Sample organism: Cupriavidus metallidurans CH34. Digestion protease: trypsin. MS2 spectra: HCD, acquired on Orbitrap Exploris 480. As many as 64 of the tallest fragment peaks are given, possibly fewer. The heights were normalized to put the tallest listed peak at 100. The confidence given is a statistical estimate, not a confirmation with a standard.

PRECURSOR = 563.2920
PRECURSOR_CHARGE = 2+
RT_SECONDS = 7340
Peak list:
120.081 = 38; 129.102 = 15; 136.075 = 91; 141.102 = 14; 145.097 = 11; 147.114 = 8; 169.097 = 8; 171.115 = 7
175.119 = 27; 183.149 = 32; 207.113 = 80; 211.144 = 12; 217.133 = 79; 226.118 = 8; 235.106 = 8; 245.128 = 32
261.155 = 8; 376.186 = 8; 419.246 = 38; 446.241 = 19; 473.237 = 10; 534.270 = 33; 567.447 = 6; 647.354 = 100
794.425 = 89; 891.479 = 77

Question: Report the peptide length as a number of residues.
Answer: 9 residues.

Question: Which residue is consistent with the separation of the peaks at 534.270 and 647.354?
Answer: Gap of 113.084 observed, consistent with residue mass 113.084 for leucine or isoleucine (L/I).

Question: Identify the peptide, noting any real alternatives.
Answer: AYPFLDMLR (prob. 0.99)

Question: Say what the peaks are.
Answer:
647.354	y5
136.075	imm(Y)
794.425	y6
207.113	a2
217.133	internal-PF-CO
891.479	y7
120.081	imm(F)
419.246	y3
534.270	y4
245.128	internal-PF
175.119	y1
446.241	y7²⁺
473.237	internal-PFLD
376.186	internal-FLD
235.106	b2

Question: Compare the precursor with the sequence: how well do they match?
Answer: The mass error is +0.5 ppm, as the calculated m/z is 563.2917.

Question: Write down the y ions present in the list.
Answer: y1, y3, y4, y5, y6 and y7.

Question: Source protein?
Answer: DUF1840 domain-containing protein (Rmet_0095, Q1LS95), residues 85 to 93.